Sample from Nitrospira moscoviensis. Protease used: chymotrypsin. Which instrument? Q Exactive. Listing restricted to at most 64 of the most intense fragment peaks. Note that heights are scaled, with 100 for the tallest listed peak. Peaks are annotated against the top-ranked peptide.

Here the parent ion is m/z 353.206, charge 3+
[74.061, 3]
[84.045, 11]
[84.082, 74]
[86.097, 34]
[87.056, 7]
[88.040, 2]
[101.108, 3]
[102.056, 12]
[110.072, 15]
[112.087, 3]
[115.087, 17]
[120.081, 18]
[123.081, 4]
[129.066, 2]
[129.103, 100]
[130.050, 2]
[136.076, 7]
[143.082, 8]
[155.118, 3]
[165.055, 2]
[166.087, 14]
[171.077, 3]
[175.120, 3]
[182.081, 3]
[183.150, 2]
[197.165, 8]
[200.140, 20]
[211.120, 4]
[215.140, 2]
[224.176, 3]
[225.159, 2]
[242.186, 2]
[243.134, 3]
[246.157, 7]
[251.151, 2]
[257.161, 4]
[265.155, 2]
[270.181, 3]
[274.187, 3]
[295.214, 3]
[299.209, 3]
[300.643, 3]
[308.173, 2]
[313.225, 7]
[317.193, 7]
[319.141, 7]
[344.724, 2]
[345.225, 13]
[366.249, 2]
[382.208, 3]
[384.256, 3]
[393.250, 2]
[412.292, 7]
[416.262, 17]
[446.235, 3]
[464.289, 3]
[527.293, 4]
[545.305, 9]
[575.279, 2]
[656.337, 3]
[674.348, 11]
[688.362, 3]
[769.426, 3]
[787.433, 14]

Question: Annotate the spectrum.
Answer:
mz,ion
84.05,imm. E-H2O
84.08,imm. K-NH3
86.10,imm. L/I
101.11,a1
102.06,imm. E
112.09,imm. R-NH3
200.14,b2
295.21,b3-H2O
313.23,b3
366.25,b4-H2O
416.26,y3
527.29,y4-H2O
545.31,y4
656.34,y5-H2O
674.35,y5

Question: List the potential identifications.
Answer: KALAEEQRL 0.99

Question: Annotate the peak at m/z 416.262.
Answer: m/z 416.262 corresponds to y3, i.e. the last 3 residues (QRL), charge 1+.